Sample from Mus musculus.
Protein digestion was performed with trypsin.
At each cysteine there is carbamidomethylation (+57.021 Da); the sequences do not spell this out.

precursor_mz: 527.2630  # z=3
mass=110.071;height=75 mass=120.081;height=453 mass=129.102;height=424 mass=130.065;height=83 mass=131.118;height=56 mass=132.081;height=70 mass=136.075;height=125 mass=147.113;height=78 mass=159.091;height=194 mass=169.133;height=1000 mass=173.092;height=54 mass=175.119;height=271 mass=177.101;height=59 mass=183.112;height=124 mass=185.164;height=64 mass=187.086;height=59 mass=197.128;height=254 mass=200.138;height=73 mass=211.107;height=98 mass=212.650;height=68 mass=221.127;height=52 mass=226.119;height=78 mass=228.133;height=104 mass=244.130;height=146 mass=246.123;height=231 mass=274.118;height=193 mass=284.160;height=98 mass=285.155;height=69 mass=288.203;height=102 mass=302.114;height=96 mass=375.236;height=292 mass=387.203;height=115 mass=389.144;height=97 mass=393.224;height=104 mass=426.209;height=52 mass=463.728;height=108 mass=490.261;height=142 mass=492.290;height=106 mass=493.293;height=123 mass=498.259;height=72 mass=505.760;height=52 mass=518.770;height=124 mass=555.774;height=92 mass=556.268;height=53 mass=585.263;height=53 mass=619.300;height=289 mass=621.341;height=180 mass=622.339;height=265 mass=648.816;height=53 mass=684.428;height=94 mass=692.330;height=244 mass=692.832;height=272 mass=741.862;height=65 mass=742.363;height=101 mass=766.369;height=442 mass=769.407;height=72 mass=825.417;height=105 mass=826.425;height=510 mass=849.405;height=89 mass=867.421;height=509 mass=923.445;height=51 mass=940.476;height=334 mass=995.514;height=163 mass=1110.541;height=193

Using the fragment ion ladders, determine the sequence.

Converting the precursor at m/z 527.2630 (3+) to neutral mass gives 1578.767 Da.

y ions in order from the C-terminus, measured from water plus a proton (19.018):
y1 175.119: +156.101 = R
y3 375.236: +200.117 = a gap consistent with L/I + S, or T + V
y4 490.261: +115.025 = D
y5 619.300: +129.039 = E
y6 766.369: +147.069 = F
y7 867.421: +101.052 = T
y8 995.514: +128.093 = K
y9 1110.541: +115.027 = D
Difference between MH+ and the last y ion: 469.23 = a stretch that the mass alone does not identify

b series, read from the N-terminus, starting from a proton (1.007):
b2 197.128: +196.121 = a gap consistent with P + V
b3 284.160: +87.032 = S
b5 585.263: +301.103 = a gap consistent with D + W

Across the two ladders, b 284.160 to the complement of y 1110.541: 186.08 = W

Reading, N- to C-terminus: [196.121 Da]SWDKTFED[200.117 Da]R (unresolved stretches are given as masses).

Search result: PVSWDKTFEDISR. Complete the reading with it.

196.121: PV, 196.121 by calculation
200.117: IS, 200.116 by calculation
The whole peptide comes to 1578.768 Da, against 1578.767 measured.

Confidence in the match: 0.99
Annotated peaks: 175.119 y1 | 375.236 y3 | 490.261 y4 | 619.300 y5 | 766.369 y6 | 867.421 y7 | 995.514 y8 | 498.259 y8(2+) | 1110.541 y9 | 555.774 y9(2+) | 648.816 y10(2+) | 692.330 y11(2+) | 741.862 y12(2+) | 197.128 b2 | 284.160 b3 | 585.263 b5 | 849.405 y7-H2O | 169.133 a2 | 244.130 internal DK | 246.123 internal SW-CO | 274.118 internal SW | 302.114 internal WD | 389.144 internal SWD | 120.081 imm(F) | 159.091 imm(W) | 692.832 y11(2+) iso1 | 742.363 y12(2+) iso1